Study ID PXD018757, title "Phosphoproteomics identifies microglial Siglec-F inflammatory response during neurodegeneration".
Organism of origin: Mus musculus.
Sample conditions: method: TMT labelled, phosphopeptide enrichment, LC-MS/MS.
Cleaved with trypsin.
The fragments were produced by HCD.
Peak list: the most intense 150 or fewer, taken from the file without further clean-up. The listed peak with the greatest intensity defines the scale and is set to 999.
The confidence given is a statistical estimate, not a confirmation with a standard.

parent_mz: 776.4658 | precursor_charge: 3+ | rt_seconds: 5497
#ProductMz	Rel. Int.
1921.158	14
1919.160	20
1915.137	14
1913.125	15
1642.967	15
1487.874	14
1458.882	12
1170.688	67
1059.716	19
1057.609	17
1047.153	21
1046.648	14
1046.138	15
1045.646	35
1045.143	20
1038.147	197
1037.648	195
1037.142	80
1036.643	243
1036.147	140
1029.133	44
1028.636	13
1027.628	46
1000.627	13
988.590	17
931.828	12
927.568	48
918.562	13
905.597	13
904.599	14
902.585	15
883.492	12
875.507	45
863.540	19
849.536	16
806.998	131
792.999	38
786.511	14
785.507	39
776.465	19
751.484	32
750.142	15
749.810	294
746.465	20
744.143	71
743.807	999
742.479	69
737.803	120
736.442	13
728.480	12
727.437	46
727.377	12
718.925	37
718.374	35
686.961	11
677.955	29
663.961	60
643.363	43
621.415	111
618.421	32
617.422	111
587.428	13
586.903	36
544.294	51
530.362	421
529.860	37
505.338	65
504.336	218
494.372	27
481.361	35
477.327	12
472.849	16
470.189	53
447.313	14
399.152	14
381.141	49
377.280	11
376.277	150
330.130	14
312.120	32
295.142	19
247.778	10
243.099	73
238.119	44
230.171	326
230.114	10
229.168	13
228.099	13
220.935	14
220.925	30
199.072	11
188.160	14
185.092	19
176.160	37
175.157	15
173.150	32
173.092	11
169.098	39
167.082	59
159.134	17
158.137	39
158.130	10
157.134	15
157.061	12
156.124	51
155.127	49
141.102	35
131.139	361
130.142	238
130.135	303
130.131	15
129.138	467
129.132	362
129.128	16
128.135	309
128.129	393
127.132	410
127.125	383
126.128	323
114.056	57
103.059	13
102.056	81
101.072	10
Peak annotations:
101.07: immonium Q
102.06: immonium E
103.06: immonium E M+1
126.13: tag reporter
127.13: tag reporter
127.13: tag reporter
128.13: tag reporter
128.14: tag reporter
129.13: tag reporter
129.13: tag reporter
129.14: tag reporter
130.13: tag reporter
130.14: tag reporter
130.14: tag reporter
131.14: tag reporter
230.17: tag ion
376.28: y1
377.28: y1 M+1
472.85: b2^2+
504.34: y2
505.34: y2 M+1
530.36: b3^2+
586.90: b4^2+
587.43: b1
617.42: y3
618.42: y3 M+1
621.42: b5-H3PO4^2+
643.36: y9-H3PO4^2+
677.96: b6-H3PO4^2+
742.48: b7-H3PO4^2+
743.81: p-H3PO4^3+
744.14: p-H3PO4^3+ M+1
746.47: y4
776.47: p^3+
807.00: b8-H3PO4^2+
863.54: b9-H3PO4^2+
875.51: y5
927.57: b10-H3PO4^2+
988.59: y6
1057.61: y7-H3PO4
1059.72: b3
1170.69: y8-H3PO4
ID: (+229.16)-K(+229.16)K(+229.16)DLS(+79.97)LEEIQK(+229.16) (high)
PTMs: a TMT 6/10/11-plex tag on the N-terminus, a TMT 6/10/11-plex tag on K1, a TMT 6/10/11-plex tag on K2, phosphorylation on S5 and a TMT 6/10/11-plex tag on K11 | Chemical formula: C90[13C]16H184N19[15N]4O31P